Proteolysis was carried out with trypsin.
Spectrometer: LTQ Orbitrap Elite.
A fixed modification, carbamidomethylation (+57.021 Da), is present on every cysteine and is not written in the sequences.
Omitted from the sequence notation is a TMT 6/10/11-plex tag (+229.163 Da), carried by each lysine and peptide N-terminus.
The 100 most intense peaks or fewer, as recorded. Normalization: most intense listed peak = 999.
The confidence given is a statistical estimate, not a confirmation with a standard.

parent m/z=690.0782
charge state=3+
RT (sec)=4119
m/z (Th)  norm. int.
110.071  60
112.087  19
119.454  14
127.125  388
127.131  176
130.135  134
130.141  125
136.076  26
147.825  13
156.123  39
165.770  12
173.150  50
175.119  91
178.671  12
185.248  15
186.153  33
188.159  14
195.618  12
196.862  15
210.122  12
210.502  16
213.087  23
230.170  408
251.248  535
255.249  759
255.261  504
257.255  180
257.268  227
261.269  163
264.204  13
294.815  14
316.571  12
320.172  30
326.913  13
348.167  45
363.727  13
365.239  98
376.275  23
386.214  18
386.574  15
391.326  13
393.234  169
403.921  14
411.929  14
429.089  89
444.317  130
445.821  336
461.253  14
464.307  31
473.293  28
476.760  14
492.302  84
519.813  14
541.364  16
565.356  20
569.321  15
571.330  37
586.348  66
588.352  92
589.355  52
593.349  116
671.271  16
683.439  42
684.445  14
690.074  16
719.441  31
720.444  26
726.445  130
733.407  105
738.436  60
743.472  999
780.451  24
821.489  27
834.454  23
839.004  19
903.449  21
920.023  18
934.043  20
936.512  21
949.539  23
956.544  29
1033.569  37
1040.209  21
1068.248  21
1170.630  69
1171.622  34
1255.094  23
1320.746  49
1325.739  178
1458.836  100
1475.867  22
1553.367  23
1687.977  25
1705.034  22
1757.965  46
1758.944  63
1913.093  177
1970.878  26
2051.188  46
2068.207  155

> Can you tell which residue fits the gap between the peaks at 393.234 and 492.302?
That is a gap of 99.068, so it matches valine (V) (residue mass 99.068).

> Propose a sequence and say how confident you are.
1. YVTPYKDPNKR (0.95)

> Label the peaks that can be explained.
175.119 y1+, 743.472 y4+, 1475.867 y8+, 738.436 y8++, 393.234 b1+, 492.302 b2+, 593.349 b3+, 1325.739 b7+, 726.445 y4-NH3+, 363.727 y4-NH3++, 1458.836 y8-NH3+, 780.451 y9-NH3++, 365.239 a1+, 464.307 a2+, 565.356 a3+, 690.074 p+++, 2068.207 p+, 733.407 internal PYKD, 112.087 Imm-R-NH3, 136.076 Imm-Y, 230.170 whole tag, 127.125 tag reporter, 127.131 tag reporter, 130.135 tag reporter, 130.141 tag reporter

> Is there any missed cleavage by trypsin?
Cleavage did not occur after K6 and K10; the total is 2.

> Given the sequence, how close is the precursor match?
The error is +2.0 ppm relative to the theoretical m/z of 690.0768.

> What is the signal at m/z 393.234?
That peak, m/z 393.234, is b1+: the first residue (Y), charge 1+.